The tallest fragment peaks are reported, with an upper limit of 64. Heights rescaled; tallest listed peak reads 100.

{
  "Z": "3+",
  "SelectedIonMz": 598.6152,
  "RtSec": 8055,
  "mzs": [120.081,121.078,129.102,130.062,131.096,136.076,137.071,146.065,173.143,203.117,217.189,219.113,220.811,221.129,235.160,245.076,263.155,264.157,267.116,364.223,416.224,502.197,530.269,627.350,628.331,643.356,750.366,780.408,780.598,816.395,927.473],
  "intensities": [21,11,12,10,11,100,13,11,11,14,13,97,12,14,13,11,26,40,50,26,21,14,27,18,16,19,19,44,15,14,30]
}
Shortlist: {"YMDENTIFHLNPSGR": 0.99}
Modifications: none; Formula: C78H116N22O25S; Precursor error: +2.0 ppm; Matched intensity: 48%; Precursor neutral mass: 1792.824 Da
Annotated peaks: [(120.081, "Imm-F"), (136.076, "Imm-Y"), (245.076, "internal-DE"), (267.116, "a2"), (416.224, "y4"), (530.269, "y5"), (628.331, "y11(2+)"), (643.356, "y6"), (750.366, "y13(2+)"), (780.408, "y7"), (927.473, "y8")]

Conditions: This sample is of Physcomitrium patens origin. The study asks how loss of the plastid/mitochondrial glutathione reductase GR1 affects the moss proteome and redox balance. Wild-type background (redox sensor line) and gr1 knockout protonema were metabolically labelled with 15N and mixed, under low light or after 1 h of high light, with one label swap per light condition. The sample: material: protonema; treatment: low light; mixed genotypes: wild type background (plastid roGFP2 sensor line) and gr1 knockout. The peptides come from proteins digested with trypsin. Note that the data were acquired on Q Exactive with HCD fragmentation.